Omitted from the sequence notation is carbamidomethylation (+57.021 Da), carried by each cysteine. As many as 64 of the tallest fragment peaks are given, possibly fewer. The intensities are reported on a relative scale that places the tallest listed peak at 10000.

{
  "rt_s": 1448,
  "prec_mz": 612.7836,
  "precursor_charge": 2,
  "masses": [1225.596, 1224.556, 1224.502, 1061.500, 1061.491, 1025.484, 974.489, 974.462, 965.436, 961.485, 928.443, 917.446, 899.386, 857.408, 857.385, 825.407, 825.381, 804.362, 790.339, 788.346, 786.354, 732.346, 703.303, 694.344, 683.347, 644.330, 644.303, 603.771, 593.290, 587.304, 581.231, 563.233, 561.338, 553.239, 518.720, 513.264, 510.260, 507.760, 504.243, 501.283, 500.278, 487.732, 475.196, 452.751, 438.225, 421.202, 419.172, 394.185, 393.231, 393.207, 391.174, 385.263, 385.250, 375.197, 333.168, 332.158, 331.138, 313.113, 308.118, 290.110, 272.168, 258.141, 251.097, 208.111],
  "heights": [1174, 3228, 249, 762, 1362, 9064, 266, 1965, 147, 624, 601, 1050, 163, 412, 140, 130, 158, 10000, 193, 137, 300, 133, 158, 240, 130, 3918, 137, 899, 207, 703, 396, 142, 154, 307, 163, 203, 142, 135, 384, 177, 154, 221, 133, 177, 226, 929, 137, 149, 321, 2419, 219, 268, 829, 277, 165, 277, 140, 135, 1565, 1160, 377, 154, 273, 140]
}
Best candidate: YSGICGSDIPR (0.99)
Mods: only the fixed ones
Calculated monoisotopic mass: 1223.5605 Da
Precursor mass error: -6.4 ppm
Explained intensity: 62%
Bond coverage: 9 of 10
Order not shown by the fragments: P10-R11
Explained peaks:
- 804.362: y7
- 644.330: y6
- 1224.556: p
- 393.207: a4
- 974.462: y9
- 308.118: b3
- 290.110: b3-H2O
- 917.446: y8
- 421.202: b4
- 603.771: p-H2O++
- 385.250: y3
- 1061.500: y10
- 587.304: y5
- 581.231: b5
- 272.168: y2
- 553.239: a5
- 786.354: y7-H2O
- 251.097: b2
- 487.732: y9++
- 258.141: int(SGI)
- 500.278: y4
- 563.233: b5-H2O
- 331.138: int(GIC)

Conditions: The digest was prepared with trypsin.